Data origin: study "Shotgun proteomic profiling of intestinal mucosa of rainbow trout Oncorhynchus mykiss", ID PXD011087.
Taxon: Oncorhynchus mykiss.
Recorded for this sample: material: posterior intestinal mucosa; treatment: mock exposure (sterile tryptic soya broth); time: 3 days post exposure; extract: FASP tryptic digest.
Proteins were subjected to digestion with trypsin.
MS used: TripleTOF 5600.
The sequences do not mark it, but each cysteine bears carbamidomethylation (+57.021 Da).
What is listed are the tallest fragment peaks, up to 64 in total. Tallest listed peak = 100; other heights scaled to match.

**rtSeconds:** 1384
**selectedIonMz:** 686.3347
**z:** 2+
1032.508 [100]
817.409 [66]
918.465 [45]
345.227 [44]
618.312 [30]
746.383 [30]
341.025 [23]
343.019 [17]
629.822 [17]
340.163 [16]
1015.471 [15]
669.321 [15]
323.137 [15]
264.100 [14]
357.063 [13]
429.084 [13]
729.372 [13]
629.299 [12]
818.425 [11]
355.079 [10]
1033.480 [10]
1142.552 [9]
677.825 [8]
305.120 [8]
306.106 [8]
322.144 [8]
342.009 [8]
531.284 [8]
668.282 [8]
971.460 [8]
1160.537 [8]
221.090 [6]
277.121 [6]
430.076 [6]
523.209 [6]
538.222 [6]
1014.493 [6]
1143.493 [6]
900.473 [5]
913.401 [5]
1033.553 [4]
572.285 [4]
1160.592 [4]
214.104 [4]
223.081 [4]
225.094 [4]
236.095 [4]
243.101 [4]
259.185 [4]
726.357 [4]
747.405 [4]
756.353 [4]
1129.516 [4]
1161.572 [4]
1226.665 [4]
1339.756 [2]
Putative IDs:
- NPQNTAQSADGIR, probability 75%
- NPQNTAQSADGLR, probability 25%
Neutral mass: 1370.655 Da
Interpreted peaks (top candidate): {"y3 +GIR": 345.23, "y5 +AD": 531.28, "y6 +S": 618.31, "y7 +Q": 746.38, "y8 +A": 817.41, "y9 +T": 918.47, "y10 +N": 1032.51, "b3 +NPQ": 340.16, "y10-H2O": 1014.49, "y10-NH3": 1015.47, "y11-H2O": 1142.55, "b3-NH3": 323.14, "b5-NH3": 538.22, "prec-NH3^2": 677.83}